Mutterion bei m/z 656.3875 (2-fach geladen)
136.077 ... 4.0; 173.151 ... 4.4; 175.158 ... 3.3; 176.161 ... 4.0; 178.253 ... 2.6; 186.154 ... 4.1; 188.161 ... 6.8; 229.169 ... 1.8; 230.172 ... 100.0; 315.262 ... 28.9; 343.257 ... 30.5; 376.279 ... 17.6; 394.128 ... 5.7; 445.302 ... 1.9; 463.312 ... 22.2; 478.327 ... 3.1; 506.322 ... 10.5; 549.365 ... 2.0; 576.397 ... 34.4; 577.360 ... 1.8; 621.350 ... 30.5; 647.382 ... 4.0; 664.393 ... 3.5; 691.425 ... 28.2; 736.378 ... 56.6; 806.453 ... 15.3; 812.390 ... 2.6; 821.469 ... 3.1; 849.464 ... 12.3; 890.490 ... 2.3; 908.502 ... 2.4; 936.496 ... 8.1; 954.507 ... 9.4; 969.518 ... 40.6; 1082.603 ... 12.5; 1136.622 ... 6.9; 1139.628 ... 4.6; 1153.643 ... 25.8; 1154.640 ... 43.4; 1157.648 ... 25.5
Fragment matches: [(136.077, "immonium Y"), (230.172, "whole tag"), (315.262, "a1"), (343.257, "b1"), (376.279, "y1"), (394.128, "internal-YDD"), (445.302, "y2-H2O"), (463.312, "y2"), (478.327, "a2"), (506.322, "b2"), (576.397, "y3"), (621.350, "b3"), (647.382, "parent-H2O²⁺"), (691.425, "y4"), (736.378, "b4"), (806.453, "y5"), (821.469, "a5"), (849.464, "b5"), (908.502, "a6"), (936.496, "b6"), (969.518, "y6")]
Top hit: [TMT6plex]-IYDDLSK[TMT6plex] (near certain)
Mods: a TMT 6/10/11-plex tag on the N-terminus and a TMT 6/10/11-plex tag on K7 | Calculated mass: 1310.7488 Da | Residues the ladder does not order: none

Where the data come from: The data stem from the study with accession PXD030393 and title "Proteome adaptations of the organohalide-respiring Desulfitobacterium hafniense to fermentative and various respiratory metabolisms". The specimen is from Desulfitobacterium hafniense DCB-2. Experimental condition: strain: DCB-2; material: cells; extract: OFF-Gel peptide fraction; fraction: 01. Peptides were produced with trypsin as the protease. Instrument and fragmentation method: Orbitrap Fusion Lumos, HCD.